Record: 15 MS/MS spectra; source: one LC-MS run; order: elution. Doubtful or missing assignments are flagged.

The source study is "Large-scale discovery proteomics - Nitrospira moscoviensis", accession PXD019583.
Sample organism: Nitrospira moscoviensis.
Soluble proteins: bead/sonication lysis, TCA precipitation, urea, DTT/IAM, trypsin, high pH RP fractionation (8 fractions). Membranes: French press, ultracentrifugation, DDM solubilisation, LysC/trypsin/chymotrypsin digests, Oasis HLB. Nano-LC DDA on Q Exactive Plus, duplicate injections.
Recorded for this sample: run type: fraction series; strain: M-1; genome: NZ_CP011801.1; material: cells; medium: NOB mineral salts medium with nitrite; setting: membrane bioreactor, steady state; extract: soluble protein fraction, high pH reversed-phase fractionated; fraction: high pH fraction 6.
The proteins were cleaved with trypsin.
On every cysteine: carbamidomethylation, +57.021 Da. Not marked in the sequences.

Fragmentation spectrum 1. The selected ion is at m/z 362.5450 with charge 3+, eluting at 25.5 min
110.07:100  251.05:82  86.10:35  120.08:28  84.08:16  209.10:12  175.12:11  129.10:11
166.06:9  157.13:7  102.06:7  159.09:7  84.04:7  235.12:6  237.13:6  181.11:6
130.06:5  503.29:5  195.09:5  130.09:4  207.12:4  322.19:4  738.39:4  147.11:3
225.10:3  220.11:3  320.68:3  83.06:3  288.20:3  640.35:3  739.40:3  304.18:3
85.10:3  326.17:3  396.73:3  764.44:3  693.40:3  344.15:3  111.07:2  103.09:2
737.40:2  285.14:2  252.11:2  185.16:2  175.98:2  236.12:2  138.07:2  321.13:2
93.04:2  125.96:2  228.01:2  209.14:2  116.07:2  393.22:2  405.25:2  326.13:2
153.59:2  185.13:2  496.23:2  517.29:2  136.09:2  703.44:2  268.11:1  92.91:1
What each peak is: -
Assignment: unassigned

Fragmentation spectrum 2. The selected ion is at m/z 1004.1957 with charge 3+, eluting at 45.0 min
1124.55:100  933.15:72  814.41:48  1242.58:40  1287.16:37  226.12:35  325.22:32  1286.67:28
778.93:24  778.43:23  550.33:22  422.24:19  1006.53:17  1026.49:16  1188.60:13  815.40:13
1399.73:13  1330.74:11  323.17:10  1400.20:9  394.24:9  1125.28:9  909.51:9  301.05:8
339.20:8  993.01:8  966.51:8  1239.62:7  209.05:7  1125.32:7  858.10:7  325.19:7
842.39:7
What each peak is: -
Assignment: no confident match

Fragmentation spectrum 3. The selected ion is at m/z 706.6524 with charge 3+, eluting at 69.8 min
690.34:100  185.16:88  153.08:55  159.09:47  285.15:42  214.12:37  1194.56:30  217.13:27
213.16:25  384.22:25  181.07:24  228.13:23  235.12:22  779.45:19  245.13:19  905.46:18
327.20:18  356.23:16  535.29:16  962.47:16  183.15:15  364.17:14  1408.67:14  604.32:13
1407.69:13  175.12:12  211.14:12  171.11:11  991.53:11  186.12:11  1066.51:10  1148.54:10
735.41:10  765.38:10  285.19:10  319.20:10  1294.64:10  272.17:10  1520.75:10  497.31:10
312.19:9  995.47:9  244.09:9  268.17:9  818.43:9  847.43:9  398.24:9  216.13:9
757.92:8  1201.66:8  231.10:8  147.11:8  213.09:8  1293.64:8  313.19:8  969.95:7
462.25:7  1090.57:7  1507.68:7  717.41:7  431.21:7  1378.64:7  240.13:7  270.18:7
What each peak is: -
Assignment: none found
A peptide near this m/z would explain some peaks: IVGGVAVINVGAATETEMKEK [z=3] - 147.11 y1; 213.16 b2; 270.18 b3; 327.20 b4; 497.31 b6; 535.29 y4; 765.38 y6; 995.47 y8; 1066.51 y9; 1194.56 y11; 1293.64 y12

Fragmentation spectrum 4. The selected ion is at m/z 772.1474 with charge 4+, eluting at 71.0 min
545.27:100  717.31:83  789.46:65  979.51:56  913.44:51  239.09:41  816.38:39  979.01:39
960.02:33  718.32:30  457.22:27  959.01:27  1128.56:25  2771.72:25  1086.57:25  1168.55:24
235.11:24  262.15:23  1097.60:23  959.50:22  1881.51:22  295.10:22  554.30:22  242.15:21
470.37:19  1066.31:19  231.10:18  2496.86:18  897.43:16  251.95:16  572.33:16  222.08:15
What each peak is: -
Assignment: no peptide assigned
A peptide near this m/z would explain some peaks: GLADWVDKKDPPLRPLDPASPVGDGPESR [z=4] - 242.15 b3; 262.15 y2; 545.27 y5; 816.38 y8; 913.44 y9; 1128.56 b10

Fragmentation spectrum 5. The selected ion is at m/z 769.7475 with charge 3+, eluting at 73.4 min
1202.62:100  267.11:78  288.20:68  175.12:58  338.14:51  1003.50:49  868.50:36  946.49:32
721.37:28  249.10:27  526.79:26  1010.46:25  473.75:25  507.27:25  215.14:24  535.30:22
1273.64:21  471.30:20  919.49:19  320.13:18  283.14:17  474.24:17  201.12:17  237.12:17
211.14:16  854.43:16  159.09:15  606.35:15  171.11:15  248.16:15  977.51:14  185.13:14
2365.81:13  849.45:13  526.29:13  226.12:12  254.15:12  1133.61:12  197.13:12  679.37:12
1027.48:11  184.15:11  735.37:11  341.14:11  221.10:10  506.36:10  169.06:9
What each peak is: -
Assignment: unidentified

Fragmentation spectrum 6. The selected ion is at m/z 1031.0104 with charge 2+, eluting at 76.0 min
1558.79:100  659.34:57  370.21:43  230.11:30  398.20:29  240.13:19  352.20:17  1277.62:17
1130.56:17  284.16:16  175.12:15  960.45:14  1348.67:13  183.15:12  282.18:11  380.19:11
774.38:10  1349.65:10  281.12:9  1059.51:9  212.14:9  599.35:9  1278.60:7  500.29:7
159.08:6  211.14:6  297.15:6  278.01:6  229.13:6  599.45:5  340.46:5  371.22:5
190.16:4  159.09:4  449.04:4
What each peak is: -
Assignment: no peptide assigned

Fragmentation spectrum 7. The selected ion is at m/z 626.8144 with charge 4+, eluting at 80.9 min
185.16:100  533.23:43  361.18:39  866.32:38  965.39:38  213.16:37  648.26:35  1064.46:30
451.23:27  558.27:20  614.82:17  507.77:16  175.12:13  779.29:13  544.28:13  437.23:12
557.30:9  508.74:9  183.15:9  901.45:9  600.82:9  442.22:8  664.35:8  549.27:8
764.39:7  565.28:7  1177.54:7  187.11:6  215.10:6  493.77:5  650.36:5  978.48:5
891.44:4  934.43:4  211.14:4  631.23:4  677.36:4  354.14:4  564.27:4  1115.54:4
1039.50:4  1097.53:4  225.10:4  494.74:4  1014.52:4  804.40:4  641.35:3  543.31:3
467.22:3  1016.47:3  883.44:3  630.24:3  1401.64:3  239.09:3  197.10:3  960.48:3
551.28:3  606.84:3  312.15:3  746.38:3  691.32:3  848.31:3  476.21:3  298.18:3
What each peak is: -
Assignment: no peptide assigned

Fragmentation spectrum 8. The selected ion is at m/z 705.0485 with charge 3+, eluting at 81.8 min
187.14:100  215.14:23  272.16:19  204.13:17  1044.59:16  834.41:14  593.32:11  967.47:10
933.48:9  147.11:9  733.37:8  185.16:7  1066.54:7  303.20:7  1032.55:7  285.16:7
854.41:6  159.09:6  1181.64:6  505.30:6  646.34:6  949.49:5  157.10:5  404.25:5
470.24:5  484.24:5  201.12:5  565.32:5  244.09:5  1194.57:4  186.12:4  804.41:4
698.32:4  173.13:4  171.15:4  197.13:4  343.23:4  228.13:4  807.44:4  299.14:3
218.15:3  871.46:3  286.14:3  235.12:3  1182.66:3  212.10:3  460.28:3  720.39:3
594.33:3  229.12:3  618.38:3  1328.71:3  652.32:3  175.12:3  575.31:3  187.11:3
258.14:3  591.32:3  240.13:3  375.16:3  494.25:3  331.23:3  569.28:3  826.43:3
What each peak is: -
Assignment: no confident match

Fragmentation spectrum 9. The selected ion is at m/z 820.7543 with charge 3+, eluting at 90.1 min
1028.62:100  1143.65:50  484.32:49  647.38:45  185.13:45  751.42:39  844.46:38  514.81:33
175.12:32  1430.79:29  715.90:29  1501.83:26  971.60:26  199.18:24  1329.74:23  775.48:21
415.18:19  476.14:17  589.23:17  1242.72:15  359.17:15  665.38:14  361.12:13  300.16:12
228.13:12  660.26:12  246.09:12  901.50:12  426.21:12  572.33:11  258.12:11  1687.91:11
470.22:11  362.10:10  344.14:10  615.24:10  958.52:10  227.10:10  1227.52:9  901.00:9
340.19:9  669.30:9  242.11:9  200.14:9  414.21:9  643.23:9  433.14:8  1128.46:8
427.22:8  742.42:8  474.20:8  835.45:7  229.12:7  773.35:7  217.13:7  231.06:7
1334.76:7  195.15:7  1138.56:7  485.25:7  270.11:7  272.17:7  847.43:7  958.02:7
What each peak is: -
Assignment: no peptide assigned

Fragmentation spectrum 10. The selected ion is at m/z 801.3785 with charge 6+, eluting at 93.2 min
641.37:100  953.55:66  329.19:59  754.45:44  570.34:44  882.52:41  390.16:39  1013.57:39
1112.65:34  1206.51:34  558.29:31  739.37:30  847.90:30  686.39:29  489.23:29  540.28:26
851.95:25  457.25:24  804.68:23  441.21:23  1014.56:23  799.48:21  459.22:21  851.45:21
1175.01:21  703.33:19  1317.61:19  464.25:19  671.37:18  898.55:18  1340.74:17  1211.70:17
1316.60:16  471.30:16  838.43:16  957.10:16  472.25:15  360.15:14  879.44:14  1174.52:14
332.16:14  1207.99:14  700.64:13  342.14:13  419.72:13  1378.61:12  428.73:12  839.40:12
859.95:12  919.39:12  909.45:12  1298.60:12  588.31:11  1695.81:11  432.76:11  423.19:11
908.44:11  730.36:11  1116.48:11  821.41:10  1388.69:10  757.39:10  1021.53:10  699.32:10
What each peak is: -
Assignment: no reliable match

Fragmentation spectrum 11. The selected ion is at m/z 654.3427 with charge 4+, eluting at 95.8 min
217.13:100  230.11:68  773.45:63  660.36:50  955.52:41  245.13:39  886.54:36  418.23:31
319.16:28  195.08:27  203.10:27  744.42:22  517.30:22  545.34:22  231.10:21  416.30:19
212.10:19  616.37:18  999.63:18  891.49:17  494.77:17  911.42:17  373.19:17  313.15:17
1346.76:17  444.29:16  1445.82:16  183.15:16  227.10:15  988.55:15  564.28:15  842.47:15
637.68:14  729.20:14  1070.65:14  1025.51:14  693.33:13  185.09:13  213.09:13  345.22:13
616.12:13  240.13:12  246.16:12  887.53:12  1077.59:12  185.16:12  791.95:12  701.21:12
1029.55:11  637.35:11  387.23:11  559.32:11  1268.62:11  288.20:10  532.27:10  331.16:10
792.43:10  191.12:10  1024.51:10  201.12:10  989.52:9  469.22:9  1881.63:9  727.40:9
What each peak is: -
Assignment: unidentified

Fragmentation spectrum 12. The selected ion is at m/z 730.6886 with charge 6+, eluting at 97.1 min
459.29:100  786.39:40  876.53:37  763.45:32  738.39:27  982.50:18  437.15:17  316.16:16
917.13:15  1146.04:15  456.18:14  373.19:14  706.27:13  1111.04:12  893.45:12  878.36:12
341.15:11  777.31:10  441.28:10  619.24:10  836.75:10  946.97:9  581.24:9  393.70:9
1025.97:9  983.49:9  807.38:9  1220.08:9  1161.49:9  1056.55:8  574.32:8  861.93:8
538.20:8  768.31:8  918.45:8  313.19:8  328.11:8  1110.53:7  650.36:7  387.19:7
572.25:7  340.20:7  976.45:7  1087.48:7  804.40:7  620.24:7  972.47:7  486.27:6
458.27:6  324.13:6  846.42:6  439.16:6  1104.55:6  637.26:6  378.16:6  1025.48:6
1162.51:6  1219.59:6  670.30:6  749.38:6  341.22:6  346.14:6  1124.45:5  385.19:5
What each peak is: -
Assignment: no reliable match
A peptide near this m/z would explain some peaks: GTEVTAEFCEFLPFAGIVVNTRPFKVENHDADPDDPKSK [z=6] - 387.19 b4; 459.29 y4; 574.32 y5; 786.39 y7; 972.47 y9; 1124.45 b10

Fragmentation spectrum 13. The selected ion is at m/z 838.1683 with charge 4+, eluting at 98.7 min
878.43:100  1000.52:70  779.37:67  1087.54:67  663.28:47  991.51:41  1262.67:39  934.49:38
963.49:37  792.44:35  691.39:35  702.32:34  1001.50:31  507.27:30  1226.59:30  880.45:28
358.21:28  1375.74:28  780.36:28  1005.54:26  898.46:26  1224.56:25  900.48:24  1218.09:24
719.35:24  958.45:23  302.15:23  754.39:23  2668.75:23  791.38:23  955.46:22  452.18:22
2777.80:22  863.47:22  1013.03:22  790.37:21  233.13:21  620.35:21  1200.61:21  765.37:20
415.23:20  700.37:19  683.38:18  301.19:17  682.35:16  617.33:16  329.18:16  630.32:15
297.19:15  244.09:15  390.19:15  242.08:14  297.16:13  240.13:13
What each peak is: -
Assignment: unknown

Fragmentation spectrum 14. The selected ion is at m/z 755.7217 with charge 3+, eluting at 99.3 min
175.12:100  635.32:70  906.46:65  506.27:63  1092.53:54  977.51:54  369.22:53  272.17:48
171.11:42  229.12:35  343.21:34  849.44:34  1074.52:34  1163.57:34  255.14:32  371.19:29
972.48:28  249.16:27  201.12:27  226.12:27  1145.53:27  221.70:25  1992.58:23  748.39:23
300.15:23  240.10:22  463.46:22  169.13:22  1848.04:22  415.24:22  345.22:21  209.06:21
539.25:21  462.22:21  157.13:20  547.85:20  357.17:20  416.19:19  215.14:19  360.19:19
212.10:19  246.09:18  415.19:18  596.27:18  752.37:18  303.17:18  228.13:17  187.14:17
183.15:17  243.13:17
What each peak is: -
Assignment: not identified

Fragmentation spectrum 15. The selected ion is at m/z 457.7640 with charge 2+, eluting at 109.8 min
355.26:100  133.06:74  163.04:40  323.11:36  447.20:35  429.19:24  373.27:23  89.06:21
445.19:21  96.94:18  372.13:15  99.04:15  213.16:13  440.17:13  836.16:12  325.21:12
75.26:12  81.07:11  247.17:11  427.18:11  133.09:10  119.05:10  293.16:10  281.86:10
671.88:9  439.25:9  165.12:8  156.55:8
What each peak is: -
Assignment: no reliable match